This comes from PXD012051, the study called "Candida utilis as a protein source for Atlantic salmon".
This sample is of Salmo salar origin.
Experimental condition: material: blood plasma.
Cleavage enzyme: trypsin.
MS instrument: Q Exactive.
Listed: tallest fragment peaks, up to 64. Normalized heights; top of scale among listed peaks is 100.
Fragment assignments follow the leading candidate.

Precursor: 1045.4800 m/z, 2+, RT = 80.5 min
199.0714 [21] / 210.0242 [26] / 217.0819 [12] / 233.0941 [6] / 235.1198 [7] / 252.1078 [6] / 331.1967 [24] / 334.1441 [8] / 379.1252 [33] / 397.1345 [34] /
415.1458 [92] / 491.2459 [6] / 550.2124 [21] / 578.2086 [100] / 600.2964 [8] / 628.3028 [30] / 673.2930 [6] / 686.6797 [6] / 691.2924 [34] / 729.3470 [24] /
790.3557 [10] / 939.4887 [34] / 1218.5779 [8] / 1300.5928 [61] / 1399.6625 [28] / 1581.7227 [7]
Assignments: 491.2459 (y(4)), 628.3028 (y(5) +H), 729.3470 (y(6) +T), 939.4887 (y(8) +PL), 1300.5928 (y(11) +SC[Carbamidomethyl]N), 1399.6625 (y(12) +V), 199.0714 (b(2) +[Gln->pyro-Glu]-QS), 415.1458 (b(4) +SE), 578.2086 (b(5) +Y), 691.2924 (b(6) +L), 790.3557 (b(7) +V), 397.1345 (b(4)-H2O), 550.2124 (a(5)), 217.0819 (internal SE)
Shortlist:
1. [Gln->pyro-Glu]-QSSEYLVSC[Carbamidomethyl]NPLTHTNEK | 0.99
Modified residues: cyclisation to pyroglutamate on the N-terminus and carbamidomethylation on C9
Elemental formula: C88H136N24O33S
Monoisotopic mass: 2088.9422 Da
Mass error: +1.5 ppm
Explained intensity: 78%
Bond coverage: 9 of 17
Measured neutral mass: 2088.945 Da
Order not fixed by the main ion series: Q1-S2, S3-E4, S8-N10, P11-L12, T15-K18